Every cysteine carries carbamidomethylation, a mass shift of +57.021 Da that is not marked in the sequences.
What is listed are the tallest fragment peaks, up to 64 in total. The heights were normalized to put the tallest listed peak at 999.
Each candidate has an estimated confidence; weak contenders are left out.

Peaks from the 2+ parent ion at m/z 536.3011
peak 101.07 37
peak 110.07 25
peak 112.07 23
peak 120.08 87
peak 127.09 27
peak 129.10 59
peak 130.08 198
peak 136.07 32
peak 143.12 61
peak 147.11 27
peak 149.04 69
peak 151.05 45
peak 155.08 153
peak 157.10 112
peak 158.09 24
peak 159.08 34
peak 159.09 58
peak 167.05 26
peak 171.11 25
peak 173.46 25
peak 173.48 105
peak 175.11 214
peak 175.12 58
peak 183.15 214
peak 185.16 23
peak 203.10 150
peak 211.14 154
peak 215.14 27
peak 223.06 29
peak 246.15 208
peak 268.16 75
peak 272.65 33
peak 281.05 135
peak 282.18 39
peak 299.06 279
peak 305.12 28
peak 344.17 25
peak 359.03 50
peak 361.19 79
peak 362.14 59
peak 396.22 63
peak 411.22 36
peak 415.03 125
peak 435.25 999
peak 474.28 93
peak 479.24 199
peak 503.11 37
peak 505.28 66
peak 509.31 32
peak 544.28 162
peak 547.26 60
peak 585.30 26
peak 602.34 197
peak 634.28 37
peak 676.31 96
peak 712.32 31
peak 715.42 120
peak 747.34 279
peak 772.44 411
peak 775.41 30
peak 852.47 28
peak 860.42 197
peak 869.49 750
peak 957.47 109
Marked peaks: {"101.07": "imm(Q)", "127.09": "PG-CO internal", "143.12": "GL-CO internal", "155.08": "PG internal", "158.09": "y1-NH3", "159.09": "imm(W)", "171.11": "GL internal", "175.11": "a2", "175.12": "y1", "203.10": "b2", "268.16": "PGL internal", "344.17": "y2-NH3", "361.19": "y2", "396.22": "PGLQ internal", "435.25": "y7²⁺", "474.28": "y3", "509.31": "PGLQI internal", "602.34": "y4", "715.42": "y5", "772.44": "y6", "852.47": "y7-NH3", "869.49": "y7"}
Sequences that fit:
1) TTPGLQIWR (prob. 99%)
Theoretical neutral mass: 1070.5873 Da
Explained intensity: 50%
Backbone bonds with an ion: 7 of 8
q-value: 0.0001
From protein: Villin-1 (ROHU_037319, A0A498LRR3)
Protein positions: 16-24
Measured neutral mass: 1070.588 Da
Looks chimeric with: IPLAEWDAR/2 at m/z 535.79, with b2 211.14, y2 246.15, y4 547.26, y6 747.34, y7 860.42, y8 957.47

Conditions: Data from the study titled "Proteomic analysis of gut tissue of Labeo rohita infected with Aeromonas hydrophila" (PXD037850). Organism: Labeo rohita. The sample: material: intestine tissue; treatment: vehicle (PBS injection); time: 48 hours post infection. Proteolysis was carried out with trypsin. The spectra come from Orbitrap Fusion, and fragmentation was by HCD.